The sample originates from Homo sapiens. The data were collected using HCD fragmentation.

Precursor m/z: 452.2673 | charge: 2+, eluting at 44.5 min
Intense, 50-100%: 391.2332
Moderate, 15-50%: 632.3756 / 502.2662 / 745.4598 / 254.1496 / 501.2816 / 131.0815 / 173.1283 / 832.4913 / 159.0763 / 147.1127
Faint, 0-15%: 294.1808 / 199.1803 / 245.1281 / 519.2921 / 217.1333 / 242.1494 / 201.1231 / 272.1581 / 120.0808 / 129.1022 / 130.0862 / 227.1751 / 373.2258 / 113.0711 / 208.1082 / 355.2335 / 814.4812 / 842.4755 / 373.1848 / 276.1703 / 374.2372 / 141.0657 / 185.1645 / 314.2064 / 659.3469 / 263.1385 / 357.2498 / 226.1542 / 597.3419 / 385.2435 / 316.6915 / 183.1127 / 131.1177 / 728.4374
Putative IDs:
* ASLLQPFK | secure, 99%
Molecular formula: C43H70N10O11; Calculated monoisotopic mass: 902.5226 Da; Precursor error: -2.8 ppm; Intensity explained: 95%; Protein's organism: Homo sapiens; Measured neutral mass: 902.520 Da; Order taken from the database: none
What each peak is:
mz,ion
120.0808,imm(F)
129.1022,y1-H2O
130.0862,y1-NH3
131.0815,a2
141.0657,b2-H2O
147.1127,y1
159.0763,b2
173.1283,int. SL-CO
183.1127,int. SL-H2O
199.1803,int. LL-CO
201.1231,int. SL
217.1333,int. PF-CO
227.1751,int. LL
242.1494,int. LQ
245.1281,int. PF
254.1496,b3-H2O
272.1581,b3
276.1703,y2-H2O
294.1808,y2
314.2064,int. SLL
316.6915,y5 2+
355.2335,int. LLQ
357.2498,a4
373.1848,int. QPF
373.2258,y3-H2O
385.2435,b4
391.2332,y3
501.2816,y4-H2O
502.2662,y4-NH3
519.2921,y4
632.3756,y5
728.4374,y6-NH3
745.4598,y6
814.4812,y7-H2O
832.4913,y7